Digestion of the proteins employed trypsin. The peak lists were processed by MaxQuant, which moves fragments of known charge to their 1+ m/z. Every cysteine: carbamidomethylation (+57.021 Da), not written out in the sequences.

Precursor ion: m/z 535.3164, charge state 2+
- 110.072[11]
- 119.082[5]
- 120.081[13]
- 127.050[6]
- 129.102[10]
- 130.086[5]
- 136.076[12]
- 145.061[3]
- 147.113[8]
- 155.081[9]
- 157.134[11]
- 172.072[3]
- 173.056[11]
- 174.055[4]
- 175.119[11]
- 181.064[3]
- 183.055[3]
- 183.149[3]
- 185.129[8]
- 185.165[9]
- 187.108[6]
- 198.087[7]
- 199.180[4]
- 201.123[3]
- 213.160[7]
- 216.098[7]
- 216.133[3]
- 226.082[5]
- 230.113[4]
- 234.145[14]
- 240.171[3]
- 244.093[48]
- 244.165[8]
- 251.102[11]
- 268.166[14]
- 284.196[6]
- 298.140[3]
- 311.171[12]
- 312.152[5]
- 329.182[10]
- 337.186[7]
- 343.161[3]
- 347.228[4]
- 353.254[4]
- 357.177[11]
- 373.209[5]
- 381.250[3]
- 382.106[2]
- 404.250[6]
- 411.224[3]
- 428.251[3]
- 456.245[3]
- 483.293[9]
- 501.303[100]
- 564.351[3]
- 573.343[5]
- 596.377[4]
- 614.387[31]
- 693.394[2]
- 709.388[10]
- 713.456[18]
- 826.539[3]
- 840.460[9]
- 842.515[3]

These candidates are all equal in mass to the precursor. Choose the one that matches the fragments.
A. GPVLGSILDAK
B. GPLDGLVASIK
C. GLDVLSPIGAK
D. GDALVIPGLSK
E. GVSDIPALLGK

Option D. Number of matched b and y ions: 2 for A, 4 for B, 1 for C, 12 for D and 1 for E.

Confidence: 99%
Fragment annotation: 147.113 -> y1, 234.145 -> y2, 347.228 -> y3, 404.250 -> y4, 501.303 -> y5, 614.387 -> y6, 713.456 -> y7, 826.539 -> y8, 173.056 -> b2, 244.093 -> b3, 357.177 -> b4, 456.245 -> b5, 129.102 -> y1-H2O, 130.086 -> y1-NH3, 216.133 -> y2-H2O, 483.293 -> y5-H2O, 596.377 -> y6-H2O, 226.082 -> b3-H2O, 145.061 -> a2, 216.098 -> a3, 329.182 -> a4, 428.251 -> a5, 155.081 -> PG internal, 157.134 -> AL-CO internal, 185.129 -> AL internal, 185.165 -> LV-CO internal, 201.123 -> LS internal, 213.160 -> LV internal, 268.166 -> IPG internal, 284.196 -> ALV internal, 381.250 -> IPGL internal